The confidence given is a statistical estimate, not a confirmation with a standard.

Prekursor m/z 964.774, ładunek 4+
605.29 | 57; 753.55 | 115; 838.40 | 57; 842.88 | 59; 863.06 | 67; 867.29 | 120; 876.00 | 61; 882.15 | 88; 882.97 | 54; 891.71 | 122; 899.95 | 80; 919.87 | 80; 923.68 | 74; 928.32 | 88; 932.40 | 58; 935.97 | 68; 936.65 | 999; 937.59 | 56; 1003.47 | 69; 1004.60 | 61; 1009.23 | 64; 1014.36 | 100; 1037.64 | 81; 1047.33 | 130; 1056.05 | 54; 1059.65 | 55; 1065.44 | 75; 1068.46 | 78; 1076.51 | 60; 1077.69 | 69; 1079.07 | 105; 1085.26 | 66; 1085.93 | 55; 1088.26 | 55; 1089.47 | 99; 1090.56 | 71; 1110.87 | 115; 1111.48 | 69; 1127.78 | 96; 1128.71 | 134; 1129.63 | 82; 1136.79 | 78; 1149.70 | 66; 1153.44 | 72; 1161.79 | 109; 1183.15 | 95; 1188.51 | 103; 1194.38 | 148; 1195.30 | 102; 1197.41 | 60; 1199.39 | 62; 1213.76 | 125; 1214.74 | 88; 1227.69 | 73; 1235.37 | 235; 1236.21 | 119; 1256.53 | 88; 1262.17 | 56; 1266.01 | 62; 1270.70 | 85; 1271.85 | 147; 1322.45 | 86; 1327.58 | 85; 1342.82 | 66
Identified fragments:
605.29 y5
1003.47 y8 +WVL
1213.76 y10 +PL
1235.37 y22(2+)
1270.70 y23(2+) +A
1110.87 y30(3+)
1089.47 b10
1188.51 b11 +V
1194.38 b22(2+)
1322.45 b25(2+) +KGA
838.40 b8-NH3
1090.56 b10 isotope
1214.74 y10 isotope
Sequence: DPVSKKVTAYVQAPDGTRITC[Carbamidomethyl]VKGAPLWVLKTVEE
Confidence: fairly high, 90%
Mods: carbamidomethylation on C21 | Molecular formula: C173H283N45O52S | Calculated mass: 3855.0604 Da | Matched intensity: 21% | Bonds covered: 9 of 34 | Source protein: Plasma membrane ATPase 1 (pma1, P09627) | Protein's organism: Schizosaccharomyces pombe | Observed mass: 3855.067 Da | Residues the ladder does not order: D1-K5, K6-Y10, P14-V22, K23-A25, P26-L27, W28-L30, K31-E35

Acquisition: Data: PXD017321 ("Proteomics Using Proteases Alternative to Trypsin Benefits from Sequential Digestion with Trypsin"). The analysed material came from Schizosaccharomyces pombe OY26. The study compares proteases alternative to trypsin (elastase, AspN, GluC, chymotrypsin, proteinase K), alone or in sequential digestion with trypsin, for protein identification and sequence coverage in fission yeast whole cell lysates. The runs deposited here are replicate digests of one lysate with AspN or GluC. Conditions of this sample: strain: oy26; material: whole cell lysate; extract: in-gel digest with AspN. The proteins underwent Asp-N digestion. The spectra come from LTQ Orbitrap Elite, and fragmentation was by CID. Expect fragment mass errors of up to 0.5 m/z.